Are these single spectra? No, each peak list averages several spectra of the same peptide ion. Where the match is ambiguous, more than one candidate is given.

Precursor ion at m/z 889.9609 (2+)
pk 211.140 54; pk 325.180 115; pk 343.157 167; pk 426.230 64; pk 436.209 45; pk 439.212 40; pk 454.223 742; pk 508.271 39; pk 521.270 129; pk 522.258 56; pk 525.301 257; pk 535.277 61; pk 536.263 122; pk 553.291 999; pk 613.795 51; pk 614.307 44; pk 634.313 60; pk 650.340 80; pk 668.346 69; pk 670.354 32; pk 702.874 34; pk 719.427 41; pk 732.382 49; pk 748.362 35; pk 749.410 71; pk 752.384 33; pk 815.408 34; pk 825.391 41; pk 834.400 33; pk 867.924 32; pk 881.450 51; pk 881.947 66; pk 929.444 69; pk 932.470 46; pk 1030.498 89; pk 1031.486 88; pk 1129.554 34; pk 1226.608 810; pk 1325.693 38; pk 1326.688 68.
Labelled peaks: 521.270: y5, 668.346: y6, 815.408: y7, 929.444: y8, 1030.498: y9, 1129.554: y10, 1226.608: y11, 613.795: y11²⁺, 1325.693: y12, 211.140: b2, 325.180: b3, 454.223: b4, 553.291: b5, 650.340: b6, 749.410: b7, 436.209: b4-H2O, 535.277: b5-H2O, 536.263: b5-NH3, 732.382: b7-NH3, 426.230: a4, 525.301: a5, 881.450: p-NH3²⁺, 343.157: int(NEV), 614.307: y11²⁺ isotope, 881.947: p-NH3²⁺ isotope, 1031.486: y9 isotope
Match: PLNEVPVTNFFGSVMK
Posterior probability: 99%
Molecular formula: C82H127N19O23S
Calculated monoisotopic mass: 1777.9073 Da
Explained intensity: 88%
Order taken from the database: P1-L2, G12-K16

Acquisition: The sample was obtained from Zea mays. Fragmentation technique: CID.